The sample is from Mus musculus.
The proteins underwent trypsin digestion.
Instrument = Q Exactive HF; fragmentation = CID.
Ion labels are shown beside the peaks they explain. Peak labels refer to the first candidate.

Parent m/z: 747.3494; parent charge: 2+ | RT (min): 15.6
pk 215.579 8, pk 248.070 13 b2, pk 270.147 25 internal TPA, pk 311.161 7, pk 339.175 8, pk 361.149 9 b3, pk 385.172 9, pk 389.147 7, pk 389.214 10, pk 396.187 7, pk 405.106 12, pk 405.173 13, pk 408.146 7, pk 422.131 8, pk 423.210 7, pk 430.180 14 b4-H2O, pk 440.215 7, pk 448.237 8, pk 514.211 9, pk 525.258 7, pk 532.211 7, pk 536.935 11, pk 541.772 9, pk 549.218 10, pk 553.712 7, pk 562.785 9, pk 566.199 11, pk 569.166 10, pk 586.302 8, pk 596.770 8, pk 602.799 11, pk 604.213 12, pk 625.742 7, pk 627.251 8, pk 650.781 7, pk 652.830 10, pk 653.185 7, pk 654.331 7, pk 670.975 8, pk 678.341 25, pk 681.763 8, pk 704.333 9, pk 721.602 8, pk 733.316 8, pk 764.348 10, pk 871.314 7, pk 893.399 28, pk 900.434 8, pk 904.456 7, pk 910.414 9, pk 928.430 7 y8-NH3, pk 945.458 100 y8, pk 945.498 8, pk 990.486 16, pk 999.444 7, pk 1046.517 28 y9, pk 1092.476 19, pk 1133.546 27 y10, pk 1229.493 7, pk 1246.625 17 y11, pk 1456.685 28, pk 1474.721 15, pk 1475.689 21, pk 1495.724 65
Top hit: SC[Carbamidomethyl]ISTPAQVTC[Carbamidomethyl]NR
Estimated confidence: good, 85%
Close rivals: none found
PTMs: carbamidomethylation on C2 and carbamidomethylation on C11
Molecular formula: C58H100N20O22S2
Error: +5.4 ppm
Share of listed intensity explained: 28%
Backbone bonds with an ion: 4 of 12
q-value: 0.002
Protein: Keratin-associated protein (Krtap11-1, E9Q2E9)
Taxon: Mus musculus
Neutral mass: 1492.684 Da
Peptide ends: one end was not made by the enzyme
Stretches of unproven order: S1-C2, P6-R13